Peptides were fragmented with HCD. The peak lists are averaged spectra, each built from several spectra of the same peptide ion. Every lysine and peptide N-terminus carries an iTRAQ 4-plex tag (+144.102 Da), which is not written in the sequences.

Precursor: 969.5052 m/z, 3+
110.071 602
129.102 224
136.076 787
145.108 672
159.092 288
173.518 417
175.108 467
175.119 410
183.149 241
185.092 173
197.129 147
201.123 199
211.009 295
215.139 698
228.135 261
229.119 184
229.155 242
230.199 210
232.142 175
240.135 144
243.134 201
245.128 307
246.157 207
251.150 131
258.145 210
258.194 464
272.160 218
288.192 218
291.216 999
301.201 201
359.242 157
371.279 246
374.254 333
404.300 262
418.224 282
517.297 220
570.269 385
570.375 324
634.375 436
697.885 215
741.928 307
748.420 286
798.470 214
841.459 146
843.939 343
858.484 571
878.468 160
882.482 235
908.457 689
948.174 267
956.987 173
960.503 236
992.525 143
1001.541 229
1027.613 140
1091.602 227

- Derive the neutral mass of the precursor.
  2905.494 Da. Working: subtract the proton mass 1.00728 from the m/z, then multiply by 3.

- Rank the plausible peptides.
  SWVSEFLKEYEEPFVNPVM[Oxidation]K, 99%

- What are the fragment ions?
  136.076 [Y immonium]; 145.108 [cleaved tag]; 159.092 [W immonium]; 232.142 [b1]; 291.216 [y1]; 374.254 [y2-CH4SO]; 418.224 [b2]; 517.297 [b3]; 570.375 [y4-CH4SO]; 634.375 [y4]; 697.885 [b9^2]; 748.420 [y5]; 843.939 [b11^2]; 908.457 [b12^2]; 948.174 [p-CH4SO^3]; 956.987 [b13^2]; 1027.613 [y8-CH4SO]; 1091.602 [y8]